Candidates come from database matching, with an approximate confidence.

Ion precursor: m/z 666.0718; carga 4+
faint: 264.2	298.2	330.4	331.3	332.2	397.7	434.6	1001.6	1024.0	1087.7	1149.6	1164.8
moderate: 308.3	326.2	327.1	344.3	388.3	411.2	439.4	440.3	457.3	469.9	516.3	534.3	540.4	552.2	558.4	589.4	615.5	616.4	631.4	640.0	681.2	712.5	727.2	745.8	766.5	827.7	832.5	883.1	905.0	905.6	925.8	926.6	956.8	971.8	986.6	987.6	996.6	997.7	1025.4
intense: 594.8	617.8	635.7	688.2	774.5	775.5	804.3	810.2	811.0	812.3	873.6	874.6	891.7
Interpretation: RGFEVVYM[Carbamidomethyl]TEPIDEYC[Carbamidomethyl]VQQLK
Conf.: likely
Lower-ranked matches: RGFEVVYMTE[Carbamidomethyl]PIDEYC[Carbamidomethyl]VQQLK (long shot)
The peaks do not settle the modification site.
Measured neutral mass: 2660.258 Da
Fragment matches (first sequence): [(775.5, "y6"), (812.3, "y13²⁺"), (635.7, "b10²⁺"), (615.5, "y5"), (516.3, "y4"), (388.3, "y3"), (589.4, "b5"), (987.6, "y15²⁺"), (534.3, "y8²⁺"), (308.3, "y5²⁺"), (469.9, "y7²⁺"), (344.3, "b3-NH3"), (1024.0, "b16²⁺")]

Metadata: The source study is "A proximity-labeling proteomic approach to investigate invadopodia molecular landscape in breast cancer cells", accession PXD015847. Origin (species): Homo sapiens. BioID proximity biotinylation was used to map the in-cell neighbours of the invadopodia protein Tks5 in MDA-MB-231 breast cancer cells seeded on gelatin. Biotinylated proteins captured from cells expressing full-length Tks5-BirA*, PX-domain-deleted Tks5-BirA* (short form, not localized to invadopodia) or BirA* alone were compared by label-free quantification, with biological duplicates each injected three times. Proteins were proteolysed with trypsin. Mass spectrometer: LTQ Orbitrap Velos. MS2 resolution: low (0.5 m/z tolerance).